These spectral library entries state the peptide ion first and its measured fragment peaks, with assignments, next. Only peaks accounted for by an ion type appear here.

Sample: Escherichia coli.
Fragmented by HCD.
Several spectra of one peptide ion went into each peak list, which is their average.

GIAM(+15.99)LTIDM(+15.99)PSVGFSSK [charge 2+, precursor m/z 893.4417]
120.081;24 imm F
129.102;36 y1-H2O
130.086;20 y1-NH3
143.118;27 a2
147.113;28 y1
171.113;26 b2
219.080;39 int(AM(+15.99))
234.145;22 y2
242.150;62 b3
321.178;34 y3
389.186;53 b4
438.273;39 b5-CH4SO
468.247;17 y4
474.276;24 a5
502.271;20 b5
525.266;82 y5
539.318;26 b6-CH4SO
585.304;24 b6-H2O
624.333;22 y6
808.420;100 y8
861.432;23 parent-CH4SO++
884.441;20 parent-H2O++
891.458;21 y9-CH4SO
955.455;47 y9
1006.484;38 y10-CH4SO
1070.482;71 y10
1119.570;23 y11-CH4SO
1183.569;54 y11
1220.616;37 y12-CH4SO
1284.615;69 y12
1397.687;28 y13
Confidence: very strong, 99%

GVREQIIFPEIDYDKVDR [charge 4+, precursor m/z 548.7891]
158.094;17 y1-NH3
175.120;61 y1
199.109;37 int(PE-CO)
227.103;69 int(PE)
290.148;23 y2
374.174;19 int(FPE)
517.310;33 y4
570.305;78 b5
625.315;22 y10++
632.336;21 y5
655.389;34 a6
683.388;100 b6
768.484;12 a7
795.403;34 y6
796.463;39 b7
910.437;32 y7
1023.515;27 y8
1152.558;15 y9
Confidence: very strong, 99%

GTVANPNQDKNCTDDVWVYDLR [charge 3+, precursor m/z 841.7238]
101.071;9 imm Q
136.075;45 imm Y
141.065;9 b2-H2O
158.092;7 y1-NH3
159.076;12 b2
159.091;31 imm W
171.112;8 int(VA)
173.128;8 int(TV-CO)
175.118;29 y1
201.123;9 int(TV)
240.134;41 b3-H2O
258.144;14 b3
271.176;6 y2-NH3
288.202;100 y2
340.160;7 int(PNQ)
403.229;7 y3
455.187;13 int(PNQD)
566.292;22 y4
665.360;26 y5
851.438;44 y6
950.504;14 y7
1065.532;10 y8
1384.614;7 y11
1498.659;8 y12
Confidence: very strong, 99%